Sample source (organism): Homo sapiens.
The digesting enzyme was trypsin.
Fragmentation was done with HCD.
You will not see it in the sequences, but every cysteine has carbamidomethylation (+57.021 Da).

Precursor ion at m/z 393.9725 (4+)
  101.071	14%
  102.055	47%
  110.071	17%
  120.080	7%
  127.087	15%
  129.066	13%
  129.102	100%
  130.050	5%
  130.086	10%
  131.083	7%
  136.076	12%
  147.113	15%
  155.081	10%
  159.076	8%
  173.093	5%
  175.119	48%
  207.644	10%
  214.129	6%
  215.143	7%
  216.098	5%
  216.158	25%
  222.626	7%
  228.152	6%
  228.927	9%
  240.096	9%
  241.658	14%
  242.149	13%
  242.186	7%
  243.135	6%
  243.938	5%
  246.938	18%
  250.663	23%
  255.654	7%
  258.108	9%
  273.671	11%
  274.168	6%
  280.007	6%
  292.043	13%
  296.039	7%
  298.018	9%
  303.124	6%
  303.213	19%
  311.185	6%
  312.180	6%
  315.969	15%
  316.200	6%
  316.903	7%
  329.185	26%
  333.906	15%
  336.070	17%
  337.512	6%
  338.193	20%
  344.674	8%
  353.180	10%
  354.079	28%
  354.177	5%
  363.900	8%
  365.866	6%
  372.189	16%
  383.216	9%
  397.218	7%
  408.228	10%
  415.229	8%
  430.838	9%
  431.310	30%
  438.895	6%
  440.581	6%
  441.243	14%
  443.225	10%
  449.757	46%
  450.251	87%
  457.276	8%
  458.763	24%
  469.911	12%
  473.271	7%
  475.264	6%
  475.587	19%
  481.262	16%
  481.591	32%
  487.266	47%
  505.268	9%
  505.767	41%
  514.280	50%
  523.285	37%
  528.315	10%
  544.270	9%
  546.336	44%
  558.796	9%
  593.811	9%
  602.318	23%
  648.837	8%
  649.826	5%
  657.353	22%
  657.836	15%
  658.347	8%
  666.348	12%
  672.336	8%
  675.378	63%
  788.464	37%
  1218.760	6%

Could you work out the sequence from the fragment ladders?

The 4+ precursor at m/z 393.9725 corresponds to a neutral mass of 1571.861 Da.

From a start of water plus a proton (19.018), the y ions read from the C-terminal end:
y1 175.119: +156.101 = R
y2 303.213: +128.094 = K
y3 431.310: +128.097 = K
y4 546.336: +115.026 = D
y5 675.378: +129.042 = E
y6 788.464: +113.086 = L/I
From the final y ion to the full peptide (MH+): 784.40 = a gap that this step does not resolve

b series, read from the N-terminus, beginning at a proton (1.007):
b2 242.186: +241.179 = a gap that may be K + L/I (this step gives no order)
b4 457.276: +215.090 = a gap that may be N + T, or Q + S (this step gives no order)
b5 528.315: +71.039 = A
b6 657.353: +129.038 = E

Joining the ladders at b 657.353 and y 788.464: 128.06 = Q

Reading, N- to C-terminus: <241.179><215.090>AEQLEDKKR (unresolved stretches are given as masses). L stands for leucine or isoleucine, which have the same mass.

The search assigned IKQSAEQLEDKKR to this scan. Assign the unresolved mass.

Gap 241.179 -> IK (241.179)
Gap 215.090 -> QS (215.091)
Total: 1571.863 Da calculated, 1571.861 Da from the precursor.

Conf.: 99%
Matched peaks: y1 at 175.119, y2 at 303.213, y3 at 431.310, y3²⁺ at 216.158, y4 at 546.336, y4²⁺ at 273.671, y5 at 675.378, y5²⁺ at 338.193, y6 at 788.464, y7²⁺ at 458.763, y8²⁺ at 523.285, y9²⁺ at 558.796, y10²⁺ at 602.318, y11²⁺ at 666.348, y12³⁺ at 487.266, b2 at 242.186, b4 at 457.276, b5 at 528.315, b6 at 657.353, b6²⁺ at 329.185, b8²⁺ at 449.757, b9²⁺ at 514.280, y3-NH3²⁺ at 207.644, y5-NH3 at 658.347, y7-NH3²⁺ at 450.251, y10-NH3²⁺ at 593.811, y11-NH3²⁺ at 657.836, b5-H2O²⁺ at 255.654, b8-NH3²⁺ at 441.243, b9-H2O²⁺ at 505.268, b9-NH3²⁺ at 505.767, internal SA-CO at 131.083, internal SA at 159.076, internal QS at 216.098, internal EQ-H2O at 240.096, internal QL at 242.149, internal LE at 243.135, internal EQ at 258.108, internal KQSA at 415.229, imm Q at 101.071, imm E at 102.055